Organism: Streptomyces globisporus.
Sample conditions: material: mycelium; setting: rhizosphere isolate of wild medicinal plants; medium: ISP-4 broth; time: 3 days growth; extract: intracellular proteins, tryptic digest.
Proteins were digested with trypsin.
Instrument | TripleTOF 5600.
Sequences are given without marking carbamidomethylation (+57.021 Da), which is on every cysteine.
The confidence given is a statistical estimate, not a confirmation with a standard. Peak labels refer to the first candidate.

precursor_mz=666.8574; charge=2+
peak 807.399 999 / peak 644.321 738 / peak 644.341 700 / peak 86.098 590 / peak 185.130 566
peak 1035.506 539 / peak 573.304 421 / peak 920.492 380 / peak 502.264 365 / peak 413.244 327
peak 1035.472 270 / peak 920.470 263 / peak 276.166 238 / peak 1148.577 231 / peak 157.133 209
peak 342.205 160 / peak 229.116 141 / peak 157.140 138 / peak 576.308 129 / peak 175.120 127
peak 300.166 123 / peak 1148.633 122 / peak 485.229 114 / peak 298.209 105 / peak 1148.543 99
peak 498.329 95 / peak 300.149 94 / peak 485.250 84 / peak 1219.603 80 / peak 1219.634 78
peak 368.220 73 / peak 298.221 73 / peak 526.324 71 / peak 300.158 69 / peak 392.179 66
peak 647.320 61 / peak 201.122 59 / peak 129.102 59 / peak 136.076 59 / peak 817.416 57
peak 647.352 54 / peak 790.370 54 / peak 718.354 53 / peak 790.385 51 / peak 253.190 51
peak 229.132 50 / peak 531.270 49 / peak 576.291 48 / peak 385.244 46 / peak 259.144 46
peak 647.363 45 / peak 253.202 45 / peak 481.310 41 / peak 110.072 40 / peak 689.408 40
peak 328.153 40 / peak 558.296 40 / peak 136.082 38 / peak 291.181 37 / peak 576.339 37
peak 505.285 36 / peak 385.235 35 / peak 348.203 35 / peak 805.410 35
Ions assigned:
m/z 807.399: y7
m/z 644.341: y6
m/z 86.098: immonium L/I
m/z 185.130: b2
m/z 1035.506: y9
m/z 573.304: y5
m/z 920.492: y8
m/z 502.264: y4
m/z 413.244: b4
m/z 276.166: y2
m/z 1148.577: y10
m/z 157.133: a2
m/z 342.205: internal LDL
m/z 175.120: y1
m/z 485.229: y4-NH3
m/z 298.209: b3
m/z 498.329: a5
m/z 1219.634: y11
m/z 526.324: b5
m/z 300.158: internal ALD
m/z 136.076: immonium Y
m/z 790.370: y7-NH3
m/z 385.244: a4
m/z 259.144: y2-NH3
m/z 328.153: internal PET
Top candidate: LALDLYAAPETR
Confidence in the match: 0.99
Modifications: none | Calculated mass: 1331.7085 Da | Share of listed intensity explained: 65% | Bonds covered: 10 of 11 | Residues the ladder does not order: P9-E10